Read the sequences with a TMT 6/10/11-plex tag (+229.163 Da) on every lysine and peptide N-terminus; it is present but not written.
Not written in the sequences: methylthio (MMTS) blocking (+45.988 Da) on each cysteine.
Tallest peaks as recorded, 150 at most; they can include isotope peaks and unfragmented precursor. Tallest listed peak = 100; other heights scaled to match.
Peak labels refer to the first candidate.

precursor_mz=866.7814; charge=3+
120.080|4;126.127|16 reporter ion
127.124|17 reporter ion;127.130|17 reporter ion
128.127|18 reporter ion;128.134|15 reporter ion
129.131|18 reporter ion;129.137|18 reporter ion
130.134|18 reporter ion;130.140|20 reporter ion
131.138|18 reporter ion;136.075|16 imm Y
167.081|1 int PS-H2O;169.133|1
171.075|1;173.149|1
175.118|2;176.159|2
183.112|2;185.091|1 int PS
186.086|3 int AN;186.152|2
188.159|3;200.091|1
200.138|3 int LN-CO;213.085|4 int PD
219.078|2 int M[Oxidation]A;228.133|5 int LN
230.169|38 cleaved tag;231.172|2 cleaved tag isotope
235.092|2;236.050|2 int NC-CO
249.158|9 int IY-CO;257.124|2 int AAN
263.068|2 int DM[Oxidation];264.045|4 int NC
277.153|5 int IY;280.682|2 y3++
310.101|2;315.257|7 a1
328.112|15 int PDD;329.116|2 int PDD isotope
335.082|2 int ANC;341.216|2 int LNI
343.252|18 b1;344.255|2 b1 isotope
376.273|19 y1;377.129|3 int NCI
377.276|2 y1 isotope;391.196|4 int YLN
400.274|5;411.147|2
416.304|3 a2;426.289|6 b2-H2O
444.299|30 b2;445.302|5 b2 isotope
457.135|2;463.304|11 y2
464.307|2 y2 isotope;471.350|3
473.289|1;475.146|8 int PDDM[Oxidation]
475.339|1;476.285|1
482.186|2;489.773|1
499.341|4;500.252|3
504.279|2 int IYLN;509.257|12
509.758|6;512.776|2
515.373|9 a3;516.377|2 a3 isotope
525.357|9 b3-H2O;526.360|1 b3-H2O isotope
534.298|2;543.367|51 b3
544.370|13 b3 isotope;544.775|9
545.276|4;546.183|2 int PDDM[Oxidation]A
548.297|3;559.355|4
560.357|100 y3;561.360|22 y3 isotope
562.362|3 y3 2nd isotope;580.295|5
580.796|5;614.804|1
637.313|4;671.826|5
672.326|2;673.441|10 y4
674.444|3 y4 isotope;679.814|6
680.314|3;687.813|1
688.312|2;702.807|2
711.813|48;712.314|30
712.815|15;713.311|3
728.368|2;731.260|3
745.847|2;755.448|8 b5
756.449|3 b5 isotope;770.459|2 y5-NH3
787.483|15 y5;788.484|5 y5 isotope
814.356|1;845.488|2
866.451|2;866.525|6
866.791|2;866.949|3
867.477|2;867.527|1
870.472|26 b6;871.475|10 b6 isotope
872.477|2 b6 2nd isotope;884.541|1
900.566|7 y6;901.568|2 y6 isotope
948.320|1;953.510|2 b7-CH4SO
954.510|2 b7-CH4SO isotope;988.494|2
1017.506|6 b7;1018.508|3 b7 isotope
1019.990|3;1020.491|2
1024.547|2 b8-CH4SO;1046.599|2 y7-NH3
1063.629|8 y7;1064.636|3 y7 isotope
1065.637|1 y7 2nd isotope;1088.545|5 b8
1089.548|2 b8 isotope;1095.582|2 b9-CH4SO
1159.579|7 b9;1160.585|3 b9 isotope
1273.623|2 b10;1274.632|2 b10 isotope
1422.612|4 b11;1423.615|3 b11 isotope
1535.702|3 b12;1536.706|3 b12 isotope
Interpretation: LTVPDDM[Oxidation]AANCIYLNIPSK
How sure: almost certain
Theoretical neutral mass: 2597.3309 Da | Bond coverage: 17 of 18 | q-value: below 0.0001 | Order not shown by the fragments: P4-D5

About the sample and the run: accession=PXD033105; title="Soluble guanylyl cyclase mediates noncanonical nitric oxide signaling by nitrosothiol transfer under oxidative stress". Organisms in this study: Mus musculus and Rattus norvegicus. Digest: trypsin. The instrument in this experiment was Q Exactive HF.